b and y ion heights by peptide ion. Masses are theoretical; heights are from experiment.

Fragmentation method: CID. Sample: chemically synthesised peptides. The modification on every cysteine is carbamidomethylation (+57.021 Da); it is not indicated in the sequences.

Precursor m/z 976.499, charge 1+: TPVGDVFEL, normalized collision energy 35
355.198,0.02 "b4"
408.213,0.06 "y3"
470.225,0.16 "b5"
507.281,0.02 "y4"
569.293,0.49 "b6"
679.330,0.10 "y6"
716.361,0.35 "b7"
778.398,0.08 "y7"
845.404,1.00 "b8"
875.451,0.08 "y8"

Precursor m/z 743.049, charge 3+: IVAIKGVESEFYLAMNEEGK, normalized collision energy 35
284.197,0.02 "b3"
288.635,0.01 "y5(2+)"
333.177,0.03 "y3"
397.281,0.05 "b4"
446.216,0.02 "y8(2+)"
462.219,0.05 "y4"
513.795,0.06 "b10(2+)"
525.376,0.03 "b5"
527.747,0.07 "y9(2+)"
576.262,0.20 "y5"
582.397,0.02 "b6"
587.329,0.10 "b11(2+)"
601.282,0.05 "y10(2+)"
665.803,0.04 "y11(2+)"
668.861,0.39 "b12(2+)"
681.466,0.09 "b7"
707.303,0.52 "y6"
709.319,0.07 "y12(2+)"
725.403,1.00 "b13(2+)"
760.922,0.33 "b14(2+)"
773.840,0.04 "y13(2+)"
778.340,0.46 "y7"
810.508,0.06 "b8"
823.374,0.03 "y14(2+)"
826.442,0.25 "b15(2+)"
851.885,0.03 "y15(2+)"
883.463,0.14 "b16(2+)"
891.424,0.18 "y8"
897.540,0.02 "b9"
915.933,0.03 "y16(2+)"
947.985,0.15 "b17(2+)"
972.475,0.04 "y17(2+)"
1007.993,0.12 "y18(2+)"
1012.506,0.30 "b18(2+)"
1026.583,0.07 "b10"
1041.017,0.05 "b19(2+)"
1054.487,0.09 "y9"
1057.527,0.03 "y19(2+)"
1173.651,0.06 "b11"
1201.556,0.02 "y10"
1336.715,0.05 "b12"

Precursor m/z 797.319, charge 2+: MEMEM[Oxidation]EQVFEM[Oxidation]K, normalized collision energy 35
261.090,0.11 "b2"
294.148,0.12 "y2"
392.131,0.07 "b3"
423.191,0.20 "y3"
521.173,0.06 "b4"
537.236,0.07 "y8(2+)"
570.259,1.00 "y4"
601.757,0.02 "y9(2+)"
667.277,0.66 "y10(2+)"
668.209,0.10 "b5"
669.328,0.35 "y5"
731.799,0.04 "y11(2+)"
925.310,0.18 "b7"
926.429,0.26 "y7"
1024.378,0.60 "b8"
1073.464,0.29 "y8"
1171.447,0.37 "b9"
1202.507,0.23 "y9"
1300.489,0.16 "b10"
1333.547,0.21 "y10"
1447.525,0.08 "b11"
1462.590,0.01 "y11"

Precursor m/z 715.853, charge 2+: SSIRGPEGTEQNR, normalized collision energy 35
288.155,0.02 "b3"
289.162,0.03 "y2"
417.220,0.35 "y3"
444.257,0.37 "b4"
494.228,0.03 "y9(2+)"
501.278,0.06 "b5"
507.746,0.03 "b10(2+)"
546.263,0.08 "y4"
572.279,0.06 "y10(2+)"
598.331,0.05 "b6"
628.821,0.05 "y11(2+)"
647.311,0.05 "y5"
672.337,0.08 "y12(2+)"
704.332,0.88 "y6"
727.373,0.62 "b7"
784.395,0.09 "b8"
833.375,0.03 "y7"
885.442,0.11 "b9"
930.428,0.25 "y8"
987.449,1.00 "y9"
1014.485,0.52 "b10"
1142.544,0.11 "b11"
1143.550,0.08 "y10"
1256.587,0.22 "b12"

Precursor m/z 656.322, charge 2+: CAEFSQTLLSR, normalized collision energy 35
232.075,0.15 "b2"
262.151,0.33 "y2"
295.187,0.02 "y5(2+)"
359.216,0.01 "y6(2+)"
361.118,0.65 "b3"
375.235,0.48 "y3"
402.732,0.09 "y7(2+)"
488.319,0.25 "y4"
508.186,0.29 "b4"
540.788,0.03 "y9(2+)"
589.367,0.37 "y5"
595.218,0.13 "b5"
717.425,0.34 "y6"
723.277,0.27 "b6"
804.457,1.00 "y7"
824.324,0.43 "b7"
937.408,0.29 "b8"
951.526,0.80 "y8"
1050.492,0.26 "b9"
1080.568,0.68 "y9"
1137.525,0.14 "b10"
1151.605,0.03 "y10"

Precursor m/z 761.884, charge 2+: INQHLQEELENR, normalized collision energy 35
228.134,0.02 "b2"
289.162,0.44 "y2"
356.193,0.07 "b3"
367.701,0.07 "b6(2+)"
395.190,0.02 "y6(2+)"
418.204,0.11 "y3"
432.222,0.04 "b7(2+)"
459.220,0.04 "y7(2+)"
493.252,0.20 "b4"
496.743,0.02 "b8(2+)"
515.762,0.19 "y8(2+)"
531.289,0.41 "y4"
584.291,0.31 "y9(2+)"
606.336,0.54 "b5"
617.807,0.06 "b10(2+)"
648.321,0.30 "y10(2+)"
660.331,0.70 "y5"
705.342,0.70 "y11(2+)"
734.394,0.52 "b6"
789.374,0.59 "y6"
863.437,0.26 "b7"
917.432,1.00 "y7"
992.480,0.22 "b8"
1030.516,0.94 "y8"
1105.564,0.13 "b9"
1167.575,0.59 "y9"
1234.606,0.28 "b10"
1295.634,0.09 "y10"
1348.649,0.11 "b11"

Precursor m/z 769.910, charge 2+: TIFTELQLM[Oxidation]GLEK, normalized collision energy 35
276.155,0.09 "y2"
362.207,0.06 "b3"
389.239,0.05 "y3"
446.261,0.47 "y4"
463.255,0.06 "b4"
474.265,0.02 "y8(2+)"
538.786,0.03 "y9(2+)"
589.310,0.03 "y10(2+)"
592.298,0.11 "b5"
593.296,0.46 "y5"
662.844,1.00 "y11(2+)"
705.382,0.26 "b6"
706.380,0.53 "y6"
719.387,0.06 "y12(2+)"
833.440,0.16 "b7"
834.439,0.50 "y7"
946.524,0.22 "b8"
947.523,0.67 "y8"
1076.566,0.25 "y9"
1093.560,0.26 "b9"
1150.581,0.06 "b10"
1177.613,0.25 "y10"
1263.665,0.16 "b11"
1324.682,0.24 "y11"
1392.708,0.18 "b12"

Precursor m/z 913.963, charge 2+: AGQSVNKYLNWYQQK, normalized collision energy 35
257.124,0.02 "b3"
275.171,0.05 "y2"
344.156,0.03 "b4"
403.230,0.10 "y3"
443.225,0.05 "b5"
557.268,0.07 "b6"
566.293,0.46 "y4"
631.320,0.05 "b11(2+)"
635.833,0.02 "y9(2+)"
685.363,0.15 "b7"
692.854,0.08 "y10(2+)"
712.852,0.04 "b12(2+)"
742.388,0.05 "y11(2+)"
752.373,0.48 "y5"
776.881,0.08 "b13(2+)"
785.904,0.35 "y12(2+)"
840.910,0.31 "b14(2+)"
848.426,0.38 "b8"
849.934,0.31 "y13(2+)"
866.416,0.73 "y6"
878.444,0.15 "y14(2+)"
961.510,0.49 "b9"
979.500,0.59 "y7"
1075.553,0.38 "b10"
1142.563,1.00 "y8"
1261.632,0.40 "b11"
1270.658,0.29 "y9"
1384.701,0.60 "y10"
1424.696,0.36 "b12"
1483.769,0.08 "y11"
1552.754,0.24 "b13"
1570.801,0.06 "y12"
1680.813,0.04 "b14"
1698.860,0.02 "y13"

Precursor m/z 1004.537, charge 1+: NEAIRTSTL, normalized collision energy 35
315.130,0.10 "b3"
428.214,0.05 "b4"
577.330,0.07 "y5"
584.315,0.20 "b5"
685.363,0.05 "b6"
690.414,0.04 "y6"
761.452,1.00 "y7"
772.395,0.06 "b7"
873.442,0.23 "b8"
890.494,0.07 "y8"

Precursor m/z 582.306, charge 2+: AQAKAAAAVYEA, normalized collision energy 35
200.103,0.02 "b2"
219.098,0.01 "y2"
271.140,0.02 "b3"
342.195,0.02 "b8(2+)"
382.161,0.07 "y3"
391.730,0.02 "b9(2+)"
399.235,0.02 "b4"
447.240,0.02 "y9(2+)"
470.272,0.04 "b5"
473.261,0.08 "b10(2+)"
481.229,0.05 "y4"
482.759,0.02 "y10(2+)"
537.783,1.00 "b11(2+)"
541.309,0.11 "b6"
546.788,0.15 "y11(2+)"
552.266,0.11 "y5"
612.346,0.07 "b7"
623.304,0.04 "y6"
683.383,0.04 "b8"
694.341,0.02 "y7"
765.378,0.01 "y8"
782.452,0.14 "b9"
893.473,0.02 "y9"
945.515,0.06 "b10"
964.510,0.05 "y10"

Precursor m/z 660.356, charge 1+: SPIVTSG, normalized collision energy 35
264.119,0.04 "y3"
298.176,0.47 "b3"
363.187,0.12 "y4"
397.245,1.00 "b4"
476.271,0.12 "y5"
498.292,0.89 "b5"
573.324,0.03 "y6"
585.324,0.40 "b6"

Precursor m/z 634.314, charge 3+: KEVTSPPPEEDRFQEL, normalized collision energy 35
261.145,0.04 "y2"
321.676,0.03 "b6(2+)"
370.203,0.04 "b7(2+)"
389.203,0.03 "y3"
418.729,0.02 "b8(2+)"
458.261,0.03 "b4"
468.725,0.03 "y7(2+)"
483.251,0.04 "b9(2+)"
536.271,0.04 "y4"
545.293,0.12 "b5"
547.772,0.11 "b10(2+)"
581.772,0.04 "y9(2+)"
605.285,0.04 "b11(2+)"
642.346,0.04 "b6"
678.825,0.08 "y11(2+)"
683.336,0.13 "b12(2+)"
722.341,0.03 "y12(2+)"
756.870,0.17 "b13(2+)"
772.865,0.02 "y13(2+)"
807.400,0.03 "y6"
820.899,0.83 "b14(2+)"
822.399,0.15 "y14(2+)"
885.421,1.00 "b15(2+)"
886.921,0.23 "y15(2+)"
936.442,0.02 "y7"
965.494,0.02 "b9"
1065.485,0.02 "y8"
1162.537,0.03 "y9"

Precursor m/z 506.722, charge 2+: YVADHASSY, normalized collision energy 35
182.081,0.11 "y1"
263.139,0.29 "b2"
269.113,0.10 "y2"
334.176,0.02 "b3"
356.145,0.03 "y3"
416.185,0.03 "b8(2+)"
425.190,0.01 "y8(2+)"
427.182,0.02 "y4"
449.203,0.02 "b4"
564.241,0.01 "y5"
586.262,0.03 "b5"
657.299,0.04 "b6"
679.268,0.05 "y6"
744.331,0.17 "b7"
750.305,1.00 "y7"
831.363,0.17 "b8"
849.374,0.04 "y8"

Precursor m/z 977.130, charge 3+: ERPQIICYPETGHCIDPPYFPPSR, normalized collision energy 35
456.257,0.07 "y4"
480.751,0.05 "y8(2+)"
538.264,0.01 "y9(2+)"
579.292,0.01 "b9(2+)"
603.325,0.05 "y5"
624.346,0.02 "b5"
674.821,0.02 "y11(2+)"
722.848,0.02 "b12(2+)"
737.430,0.04 "b6"
743.351,0.04 "y12(2+)"
766.388,0.02 "y6"
771.862,0.02 "y13(2+)"
791.378,0.15 "b13(2+)"
822.385,0.06 "y14(2+)"
863.441,0.08 "y7"
871.393,0.13 "b14(2+)"
886.907,0.04 "y15(2+)"
897.461,0.05 "b7"
927.935,0.08 "b15(2+)"
935.433,0.12 "y16(2+)"
960.494,1.00 "y8"
985.448,0.04 "b16(2+)"
1016.965,0.02 "y17(2+)"
1033.975,0.03 "b17(2+)"
1060.524,0.10 "b8"
1075.521,0.05 "y9"
1096.980,0.02 "y18(2+)"
1153.522,0.03 "y19(2+)"
1164.033,0.04 "b19(2+)"
1188.605,0.04 "y10"
1237.567,0.07 "b20(2+)"
1286.620,0.07 "b10"
1322.620,0.03 "y22(2+)"
1348.635,0.04 "y11"
1387.667,0.03 "b11"
1400.670,0.01 "y23(2+)"
1444.689,0.06 "b12"
1581.748,0.02 "b13"
1969.890,0.02 "b16"